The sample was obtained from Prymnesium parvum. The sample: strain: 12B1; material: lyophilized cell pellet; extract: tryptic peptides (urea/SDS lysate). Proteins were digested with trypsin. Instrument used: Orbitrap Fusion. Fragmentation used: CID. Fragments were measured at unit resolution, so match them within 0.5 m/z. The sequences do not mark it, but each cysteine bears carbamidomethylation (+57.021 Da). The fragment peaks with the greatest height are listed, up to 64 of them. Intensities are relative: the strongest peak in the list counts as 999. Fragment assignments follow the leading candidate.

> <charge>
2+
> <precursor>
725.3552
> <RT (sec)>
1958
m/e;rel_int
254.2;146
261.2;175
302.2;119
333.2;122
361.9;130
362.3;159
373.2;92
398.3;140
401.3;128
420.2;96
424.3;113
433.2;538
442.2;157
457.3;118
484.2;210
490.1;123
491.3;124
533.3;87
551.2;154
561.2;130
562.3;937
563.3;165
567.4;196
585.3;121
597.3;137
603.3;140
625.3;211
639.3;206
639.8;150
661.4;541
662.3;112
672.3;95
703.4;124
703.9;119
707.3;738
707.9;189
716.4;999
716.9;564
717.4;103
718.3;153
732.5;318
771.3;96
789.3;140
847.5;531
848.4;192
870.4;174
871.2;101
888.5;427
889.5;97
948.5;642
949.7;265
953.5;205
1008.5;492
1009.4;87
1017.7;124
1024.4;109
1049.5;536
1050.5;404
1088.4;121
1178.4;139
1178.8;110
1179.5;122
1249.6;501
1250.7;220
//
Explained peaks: 261.2 -> y2 | 362.3 -> y3 | 433.2 -> y4 | 562.3 -> y5 | 661.4 -> y6 | 732.5 -> y7 | 847.5 -> y8 | 424.3 -> y8(2+) | 948.5 -> y9 | 1049.5 -> y10 | 1178.4 -> y11 | 1249.6 -> y12 | 625.3 -> y12(2+) | 401.3 -> b4 | 603.3 -> b6 | 718.3 -> b7 | 789.3 -> b8 | 888.5 -> b9 | 1088.4 -> b11 | 254.2 -> b3-H2O | 484.2 -> b5-H2O | 585.3 -> b6-H2O | 771.3 -> b8-H2O | 870.4 -> b9-H2O | 373.2 -> a4 | 716.4 -> precursor-H2O(2+) | 563.3 -> y5 iso1 | 662.3 -> y6 iso1 | 848.4 -> y8 iso1 | 871.2 -> b9-H2O iso1 | 889.5 -> b9 iso1 | 949.7 -> y9 iso1 | 1050.5 -> y10 iso1 | 1250.7 -> y12 iso1
Proposed peptide: VTAETTDAVEATNK [99%]
Elemental formula: C59H100N16O26 | Theoretical neutral mass: 1448.6995 Da | Precursor mass error: -2.5 ppm | Share of listed intensity explained: 65% | Protein: Zn(2)-C6 fungal-type domain-containing protein (AB1Y20_000950, A0AB34K6W8) | Protein positions: 2-15 | Species: Prymnesium parvum | Measured neutral mass: 1448.696 Da